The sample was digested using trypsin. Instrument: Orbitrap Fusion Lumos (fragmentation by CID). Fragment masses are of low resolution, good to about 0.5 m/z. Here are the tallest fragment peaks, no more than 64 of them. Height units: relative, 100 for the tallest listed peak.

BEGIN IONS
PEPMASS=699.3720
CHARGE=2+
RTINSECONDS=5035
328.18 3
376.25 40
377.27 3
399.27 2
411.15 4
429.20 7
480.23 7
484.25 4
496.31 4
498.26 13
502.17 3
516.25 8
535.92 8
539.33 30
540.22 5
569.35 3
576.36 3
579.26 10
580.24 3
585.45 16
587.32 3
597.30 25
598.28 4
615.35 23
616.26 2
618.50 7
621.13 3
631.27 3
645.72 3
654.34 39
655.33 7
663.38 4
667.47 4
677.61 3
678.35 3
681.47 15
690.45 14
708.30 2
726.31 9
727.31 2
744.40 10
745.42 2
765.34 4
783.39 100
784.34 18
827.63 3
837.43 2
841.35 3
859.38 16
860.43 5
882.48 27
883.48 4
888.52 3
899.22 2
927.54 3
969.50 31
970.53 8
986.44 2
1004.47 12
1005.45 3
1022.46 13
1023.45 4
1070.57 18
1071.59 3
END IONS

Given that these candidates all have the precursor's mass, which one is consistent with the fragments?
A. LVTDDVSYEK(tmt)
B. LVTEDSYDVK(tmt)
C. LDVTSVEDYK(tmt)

It is C, LDVTSVEDYK(tmt). b and y ions with a match: 4 for A, 3 for B and 16 for C.

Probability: 0.99
Assigned peaks: b3 (328.18), y1 (376.25), y1 M+1 (377.27), b4-H2O (411.15), b4 (429.20), b5-H2O (498.26), b5 (516.25), y2 (539.33), y2 M+1 (540.22), y8(2+) (585.45), a6 (587.32), b6-H2O (597.30), b6-H2O M+1 (598.28), b6 (615.35), b6 M+1 (616.26), y3 (654.34), y3 M+1 (655.33), precursor-H2O(2+) (690.45), b7-H2O (726.31), b7 (744.40), b7 M+1 (745.42), y4-H2O (765.34), y4 (783.39), y4 M+1 (784.34), b8-H2O (841.35), b8 (859.38), b8 M+1 (860.43), y5 (882.48), y5 M+1 (883.48), y6 (969.50), y6 M+1 (970.53), b9-H2O (1004.47), b9-H2O M+1 (1005.45), b9 (1022.46), b9 M+1 (1023.45), y7 (1070.57), y7 M+1 (1071.59)